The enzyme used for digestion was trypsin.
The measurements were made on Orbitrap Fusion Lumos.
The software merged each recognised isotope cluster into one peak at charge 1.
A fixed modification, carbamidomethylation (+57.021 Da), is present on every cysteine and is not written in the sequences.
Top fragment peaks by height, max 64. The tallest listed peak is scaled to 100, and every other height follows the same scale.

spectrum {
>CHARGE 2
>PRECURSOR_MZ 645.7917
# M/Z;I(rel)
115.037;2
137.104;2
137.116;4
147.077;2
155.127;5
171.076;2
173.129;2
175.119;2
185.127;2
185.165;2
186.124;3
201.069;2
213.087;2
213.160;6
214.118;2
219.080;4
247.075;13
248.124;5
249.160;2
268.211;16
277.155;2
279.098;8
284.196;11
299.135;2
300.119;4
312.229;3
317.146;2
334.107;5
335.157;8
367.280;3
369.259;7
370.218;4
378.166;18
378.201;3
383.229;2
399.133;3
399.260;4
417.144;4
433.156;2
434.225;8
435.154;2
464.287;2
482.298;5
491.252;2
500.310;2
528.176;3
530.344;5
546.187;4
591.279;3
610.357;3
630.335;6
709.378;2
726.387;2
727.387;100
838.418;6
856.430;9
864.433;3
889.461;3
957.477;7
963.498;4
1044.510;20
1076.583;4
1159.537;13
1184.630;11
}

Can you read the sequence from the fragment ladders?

The 2+ precursor at m/z 645.7917 corresponds to a neutral mass of 1289.569 Da.

y series, reading in from the C-terminus, initial value water plus a proton (19.018):
y1 155.127: +136.109 = K(+8.01)
y3 370.218: +215.091 = perhaps N + T, or Q + S (order unknown)
y5 630.335: +260.117 = perhaps L/I + M(+15.99), or P + Y (order unknown)
y6 727.387: +97.052 = P
y7 856.430: +129.043 = E
y8 957.477: +101.047 = T
y9 1044.510: +87.033 = S
y10 1159.537: +115.027 = D
Remainder from the last y ion to MH+: 131.04 = M

b ladder, read from the N-terminal end, beginning with a proton (1.007):
b2 247.075: +246.068 = perhaps D + M (order unknown)
b3 334.107: +87.032 = S
b4 435.154: +101.047 = T

Combined: MDSTEP{260.117}{215.091}K(+8.01). These steps give only the mass of each gap.

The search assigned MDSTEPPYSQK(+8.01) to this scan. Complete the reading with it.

260.117 Da is PY, whose residues add up to 260.116.
215.091 Da is SQ, whose residues add up to 215.091.
Its calculated mass is 1289.569 Da, and the precursor gives 1289.569.

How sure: secure
Fragment matches:
727.387 y6
1044.510 y9
1159.537 y10
247.075 b2
856.430 y7
957.477 y8
838.418 y7-H2O
630.335 y5
334.107 b3
155.127 y1
219.080 a2
137.116 y1-H2O
417.144 b4-H2O
546.187 b5-H2O
370.218 y3
709.378 y6-H2O
433.156 DSTE internal
435.154 b4